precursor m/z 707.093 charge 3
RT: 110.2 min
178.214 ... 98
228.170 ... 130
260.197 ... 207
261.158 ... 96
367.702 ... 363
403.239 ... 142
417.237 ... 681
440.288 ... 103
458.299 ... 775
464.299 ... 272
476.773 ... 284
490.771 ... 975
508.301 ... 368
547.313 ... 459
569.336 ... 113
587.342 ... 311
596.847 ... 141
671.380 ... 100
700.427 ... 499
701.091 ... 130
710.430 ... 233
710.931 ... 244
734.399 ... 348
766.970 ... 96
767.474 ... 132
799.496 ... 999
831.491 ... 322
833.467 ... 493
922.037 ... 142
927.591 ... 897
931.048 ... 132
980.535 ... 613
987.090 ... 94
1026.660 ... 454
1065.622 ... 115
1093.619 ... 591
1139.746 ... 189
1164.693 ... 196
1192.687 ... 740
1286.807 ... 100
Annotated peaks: {"y7": 799.496, "b8^2+": 490.771, "y8": 927.591, "y4": 458.299, "b10": 1192.687, "b7^2+": 417.237, "b8": 980.535, "b9": 1093.619, "y6": 700.427, "b7": 833.467, "b9^2+": 547.313, "y9": 1026.660, "b4": 508.301, "b6^2+": 367.702, "b6": 734.399, "b14^2+": 831.491, "y5": 587.342, "y8^2+": 464.299, "b12^2+ M+1": 710.931, "b12^2+": 710.430, "y2": 260.197, "a10": 1164.693, "y10": 1139.746, "b16-17^2+": 922.037, "b10^2+": 596.847, "b13^2+ M+1": 767.474, "internal-VK": 228.170, "prec-18^3+": 701.091, "a9": 1065.622, "y5-18": 569.336, "y4-18": 440.288, "y11": 1286.807, "b13^2+": 766.970, "b17^2+": 987.090}
Potential peptides:
* RTHLPEVFLVKVLEPTLK - confident
Modifications: none | Chemical formula: C100H167N25O25 | Matched intensity: 94% | Bond coverage: 12 of 17 | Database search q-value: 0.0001 | Neutral mass: 2118.257 Da | Order not shown by the fragments: R1-L4, P5-E6, P15-T16

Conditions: The material is from Macaca mulatta. Digestion protease: trypsin. Acquisition details: instrument Orbitrap Fusion Lumos, fragmentation HCD.